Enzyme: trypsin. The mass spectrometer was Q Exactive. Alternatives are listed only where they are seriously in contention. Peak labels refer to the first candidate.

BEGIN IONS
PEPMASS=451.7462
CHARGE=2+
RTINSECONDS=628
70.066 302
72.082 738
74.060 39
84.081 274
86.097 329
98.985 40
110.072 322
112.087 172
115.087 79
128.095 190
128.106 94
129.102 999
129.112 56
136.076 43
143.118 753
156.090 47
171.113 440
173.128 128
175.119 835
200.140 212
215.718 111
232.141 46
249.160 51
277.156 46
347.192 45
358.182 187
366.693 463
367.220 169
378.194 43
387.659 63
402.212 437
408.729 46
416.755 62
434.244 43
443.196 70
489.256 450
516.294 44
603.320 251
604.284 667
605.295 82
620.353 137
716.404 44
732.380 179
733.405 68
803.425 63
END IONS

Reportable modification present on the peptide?
Nope.

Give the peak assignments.
y1 +R 175.119 | y3 +WQ 489.256 | y4 +D 604.284 | y5 +K 732.380 | y5²⁺ 366.693 | y6²⁺ +A 402.212 | b2 +VA 171.113 | y5-NH3²⁺ 358.182 | a2 143.118 | internal AK 200.140 | imm V 72.082 | imm K-NH3 84.081 | imm R-NH3 112.087 | imm R 129.112

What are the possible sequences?
  VAKDWQR [secure, 99%]

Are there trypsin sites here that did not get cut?
The peptide has 1, after K3.

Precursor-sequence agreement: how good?
The computed m/z is 451.7458; the error is therefore +0.9 ppm.

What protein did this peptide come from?
GTPase Era (era, Q0RP71), residues 298 to 304.